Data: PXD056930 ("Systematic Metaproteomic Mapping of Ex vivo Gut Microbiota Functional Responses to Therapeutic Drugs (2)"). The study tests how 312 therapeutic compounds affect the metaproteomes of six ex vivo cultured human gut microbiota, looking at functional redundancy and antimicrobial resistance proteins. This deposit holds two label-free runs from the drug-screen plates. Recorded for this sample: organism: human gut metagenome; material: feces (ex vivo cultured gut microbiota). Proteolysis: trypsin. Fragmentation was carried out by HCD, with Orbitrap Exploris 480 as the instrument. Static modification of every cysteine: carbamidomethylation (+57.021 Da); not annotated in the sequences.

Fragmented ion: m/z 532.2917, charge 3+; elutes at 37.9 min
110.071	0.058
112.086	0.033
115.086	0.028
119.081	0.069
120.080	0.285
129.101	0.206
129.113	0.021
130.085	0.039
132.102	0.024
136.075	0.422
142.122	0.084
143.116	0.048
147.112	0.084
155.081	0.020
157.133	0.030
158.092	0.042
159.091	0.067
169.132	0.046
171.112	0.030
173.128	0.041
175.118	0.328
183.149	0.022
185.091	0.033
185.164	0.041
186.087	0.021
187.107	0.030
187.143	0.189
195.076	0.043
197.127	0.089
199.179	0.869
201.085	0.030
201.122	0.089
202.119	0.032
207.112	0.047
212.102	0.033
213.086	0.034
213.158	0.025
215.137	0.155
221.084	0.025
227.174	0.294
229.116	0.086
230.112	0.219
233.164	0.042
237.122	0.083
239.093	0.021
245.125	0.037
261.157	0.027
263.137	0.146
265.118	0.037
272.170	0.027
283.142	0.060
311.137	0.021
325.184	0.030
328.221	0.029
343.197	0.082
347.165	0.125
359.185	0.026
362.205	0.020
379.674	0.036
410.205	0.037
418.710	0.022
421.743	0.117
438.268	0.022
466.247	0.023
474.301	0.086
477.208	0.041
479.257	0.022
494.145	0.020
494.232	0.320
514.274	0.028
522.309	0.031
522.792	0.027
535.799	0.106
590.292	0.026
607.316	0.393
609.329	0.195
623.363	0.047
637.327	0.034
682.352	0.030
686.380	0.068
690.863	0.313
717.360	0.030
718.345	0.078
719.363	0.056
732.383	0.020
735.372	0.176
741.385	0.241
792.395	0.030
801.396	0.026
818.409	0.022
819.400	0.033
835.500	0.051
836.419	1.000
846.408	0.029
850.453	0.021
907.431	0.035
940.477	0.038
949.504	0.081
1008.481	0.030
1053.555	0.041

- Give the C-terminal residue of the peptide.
  Arginine, symbol R.

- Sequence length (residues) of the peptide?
  Its length is 13 residues.

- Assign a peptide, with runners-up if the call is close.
  ITYFLDRPDVLSR - 0.99

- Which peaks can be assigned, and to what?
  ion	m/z
Imm-Y	136.08
y1	175.12
y11 2+	690.86
Imm-F	120.08
y12 2+	741.39
y10 2+	609.33
a2	187.14
b6-H2O	735.37
b2	215.14
y7 2+	421.74
y9 2+	535.80
b2-H2O	197.13
y4	474.30
y6	686.38
y1-NH3	158.09
y9-NH3	1053.56
y8-NH3	940.48
y2-NH3	245.13
Imm-R-NH3	112.09
y11-NH3 2+	682.35
y8 2+	479.26
Imm-R	129.11
y12-H2O 2+	732.38
Further peaks fit a co-eluting peptide: LITQLFGDR (2+), giving b2 227.17, b3 328.22, y3 347.17, y4 494.23, y5 607.32, y7 836.42, y8 949.50